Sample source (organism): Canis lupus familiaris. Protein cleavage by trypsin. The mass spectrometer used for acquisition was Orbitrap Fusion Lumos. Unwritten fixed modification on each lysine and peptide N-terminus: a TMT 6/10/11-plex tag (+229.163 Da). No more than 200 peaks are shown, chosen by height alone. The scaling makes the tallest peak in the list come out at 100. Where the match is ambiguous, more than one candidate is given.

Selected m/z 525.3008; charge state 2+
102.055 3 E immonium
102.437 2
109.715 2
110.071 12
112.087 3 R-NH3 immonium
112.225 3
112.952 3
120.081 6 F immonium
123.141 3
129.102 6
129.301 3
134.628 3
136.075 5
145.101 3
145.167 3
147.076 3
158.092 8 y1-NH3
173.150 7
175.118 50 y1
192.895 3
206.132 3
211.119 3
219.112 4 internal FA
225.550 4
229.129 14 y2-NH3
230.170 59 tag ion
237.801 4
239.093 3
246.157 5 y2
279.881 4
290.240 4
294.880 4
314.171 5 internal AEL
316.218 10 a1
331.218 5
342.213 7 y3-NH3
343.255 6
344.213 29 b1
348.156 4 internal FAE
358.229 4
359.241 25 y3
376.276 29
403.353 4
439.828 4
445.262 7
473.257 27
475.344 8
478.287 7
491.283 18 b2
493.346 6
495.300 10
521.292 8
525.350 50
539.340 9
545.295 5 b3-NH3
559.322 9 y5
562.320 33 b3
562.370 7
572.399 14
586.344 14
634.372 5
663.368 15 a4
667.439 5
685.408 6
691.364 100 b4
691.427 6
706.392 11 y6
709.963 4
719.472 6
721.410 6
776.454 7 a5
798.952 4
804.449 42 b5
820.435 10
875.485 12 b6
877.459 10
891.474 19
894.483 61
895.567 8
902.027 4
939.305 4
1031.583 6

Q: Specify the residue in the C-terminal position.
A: R, arginine.

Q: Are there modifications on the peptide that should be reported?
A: The answer is no.

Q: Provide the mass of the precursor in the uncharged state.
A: Subtract 1.00728 from the m/z and multiply the result by 2: 1048.587 Da.

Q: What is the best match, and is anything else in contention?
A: NFAELAR (confidence 0.99)

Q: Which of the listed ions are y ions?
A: y1, y2, y3, y5 and y6.

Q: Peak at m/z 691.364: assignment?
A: mz=691.364; ion=b4; description=the first 4 residues (NFAE), charge 1+